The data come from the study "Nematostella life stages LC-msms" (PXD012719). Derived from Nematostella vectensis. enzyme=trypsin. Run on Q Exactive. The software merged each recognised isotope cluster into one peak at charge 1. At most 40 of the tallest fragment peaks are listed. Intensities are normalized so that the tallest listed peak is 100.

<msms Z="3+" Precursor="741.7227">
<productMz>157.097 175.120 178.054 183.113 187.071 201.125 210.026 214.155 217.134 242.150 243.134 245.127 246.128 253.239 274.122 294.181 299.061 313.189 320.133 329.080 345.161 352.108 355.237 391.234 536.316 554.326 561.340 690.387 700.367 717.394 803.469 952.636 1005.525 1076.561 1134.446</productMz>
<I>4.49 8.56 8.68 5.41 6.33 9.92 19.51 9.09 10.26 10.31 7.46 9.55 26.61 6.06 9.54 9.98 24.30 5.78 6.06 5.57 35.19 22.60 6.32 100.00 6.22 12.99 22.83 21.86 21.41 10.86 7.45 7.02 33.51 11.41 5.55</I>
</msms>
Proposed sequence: QIIAQYLSETADSLEGLPFK (99%)
Elemental formula: C101H159N23O33
Calculated monoisotopic mass: 2222.1471 Da
Precursor mass error: -0.4 ppm
Intensity explained: 64%
Backbone bonds with an ion: 11 of 19
Measured neutral mass: 2222.146 Da
Peak labels:
y3: 391.234
y9: 1005.525
y5: 561.340
y6: 690.387
b6-NH3: 700.367
b5: 554.326
y10: 1076.561
b6: 717.394
b2: 242.150
internal PF-CO: 217.134
y2: 294.181
internal LS: 201.125
internal PF: 245.127
a2: 214.155
internal LE: 243.134
y7: 803.469
internal AD: 187.071
b3: 355.237
b5-H2O: 536.316
internal IAQ: 313.189
internal LS-H2O: 183.113